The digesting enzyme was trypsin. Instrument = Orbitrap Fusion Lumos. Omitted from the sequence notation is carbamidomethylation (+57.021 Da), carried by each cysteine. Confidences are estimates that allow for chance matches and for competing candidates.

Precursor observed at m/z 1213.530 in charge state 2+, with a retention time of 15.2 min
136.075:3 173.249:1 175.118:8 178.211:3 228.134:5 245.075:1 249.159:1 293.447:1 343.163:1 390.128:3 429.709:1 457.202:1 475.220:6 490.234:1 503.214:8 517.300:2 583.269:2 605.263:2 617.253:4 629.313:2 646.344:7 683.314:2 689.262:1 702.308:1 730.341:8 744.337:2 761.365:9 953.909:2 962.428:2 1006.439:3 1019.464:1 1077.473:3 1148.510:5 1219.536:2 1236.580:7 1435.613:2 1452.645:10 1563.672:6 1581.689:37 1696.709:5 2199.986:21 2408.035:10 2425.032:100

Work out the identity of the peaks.
175.118 (y1+ +R), 517.300 (y3+ +WR), 646.344 (y4+ +E), 761.365 (y5+ +D), 1236.580 (y10+), 683.314 (y11++ +E), 1452.645 (y12+ +S), 1581.689 (y13+ +E), 1696.709 (y14+ +D), 962.428 (y16++ +NL), 2199.986 (y18+ +YI), 390.128 (b3+ +[-17.0265]-QDY), 503.214 (b4+ +I), 617.253 (b5+ +N), 730.341 (b6+ +L), 629.313 (y4-NH3+), 744.337 (y5-NH3+), 1006.439 (y7-NH3+), 1077.473 (y8-NH3+), 1148.510 (y9-NH3+), 1219.536 (y10-NH3+), 1435.613 (y12-NH3+), 1563.672 (y13-H2O+), 953.909 (y16-NH3++), 475.220 (a4+), 228.134 (IN internal), 245.075 (DE internal), 343.163 (NLD internal), 136.075 (Y immonium)

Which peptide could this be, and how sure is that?
[-17.0265]-QDYINLDESEAAAFDDEWRR
Confidence: very high, 99%

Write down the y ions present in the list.
y1, y3, y4, y5, y10, y11, y12, y13, y14, y16 and y18.

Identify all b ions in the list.
b3, b4, b5 and b6.

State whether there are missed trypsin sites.
1 altogether: after R19.

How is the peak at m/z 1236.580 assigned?
What appears at m/z 1236.580 is y10+, namely the last 10 residues (AAAFDDEWRR), charge 1+.